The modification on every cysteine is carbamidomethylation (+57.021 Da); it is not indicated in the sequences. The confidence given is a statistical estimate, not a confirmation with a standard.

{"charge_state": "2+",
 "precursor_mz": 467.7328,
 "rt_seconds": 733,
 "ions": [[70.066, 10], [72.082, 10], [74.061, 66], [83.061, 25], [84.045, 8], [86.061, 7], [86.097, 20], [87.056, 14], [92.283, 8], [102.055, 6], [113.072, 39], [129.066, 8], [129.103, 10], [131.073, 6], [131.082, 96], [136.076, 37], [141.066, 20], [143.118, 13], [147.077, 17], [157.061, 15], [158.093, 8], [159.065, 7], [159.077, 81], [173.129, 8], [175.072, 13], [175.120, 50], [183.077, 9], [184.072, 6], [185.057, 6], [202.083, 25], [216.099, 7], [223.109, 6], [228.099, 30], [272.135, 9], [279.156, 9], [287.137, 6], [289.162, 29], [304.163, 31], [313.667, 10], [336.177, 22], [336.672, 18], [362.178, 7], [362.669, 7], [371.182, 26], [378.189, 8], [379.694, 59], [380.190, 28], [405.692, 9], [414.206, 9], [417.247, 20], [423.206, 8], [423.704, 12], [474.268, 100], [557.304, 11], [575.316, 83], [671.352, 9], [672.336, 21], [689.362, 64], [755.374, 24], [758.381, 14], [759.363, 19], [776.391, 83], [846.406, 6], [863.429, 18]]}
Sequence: ASSNTGLER [0.99]
Monoisotopic mass: 933.4516 Da; Backbone bonds with an ion: 8 of 8; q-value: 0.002; Taxon: Gibberella zeae; Precursor neutral mass: 933.451 Da; Residues the ladder does not order: none
Peaks accounted for: {"imm T": 74.061, "imm E-H2O": 84.045, "imm L/I": 86.097, "imm N": 87.056, "imm E": 102.055, "a2+": 131.082, "b2-H2O+": 141.066, "internal SS-CO": 147.077, "internal SS-H2O": 157.061, "y1-NH3+": 158.093, "b2+": 159.077, "internal SS": 175.072, "y1+": 175.120, "internal SN-H2O": 184.072, "internal SN": 202.083, "internal NT": 216.099, "b3-H2O+": 228.099, "y5-H2O++": 279.156, "y2-NH3+": 287.137, "y2+": 304.163, "y6-H2O++": 336.177, "y6-NH3++": 336.672, "y7-H2O++": 379.694, "y7-NH3++": 380.190, "y3+": 417.247, "y8-H2O++": 423.206, "y8-NH3++": 423.704, "y4+": 474.268, "y5-H2O+": 557.304, "y5+": 575.316, "y6-H2O+": 671.352, "y6-NH3+": 672.336, "y6+": 689.362, "y7-H2O+": 758.381, "y7-NH3+": 759.363, "y7+": 776.391, "y8-NH3+": 846.406, "y8+": 863.429}

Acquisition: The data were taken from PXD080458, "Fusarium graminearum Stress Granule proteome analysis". The sample comes from Fusarium graminearum. Recorded for this sample: extract: stress granule-enriched fraction. Protease for the digest: trypsin. Measured on Q Exactive.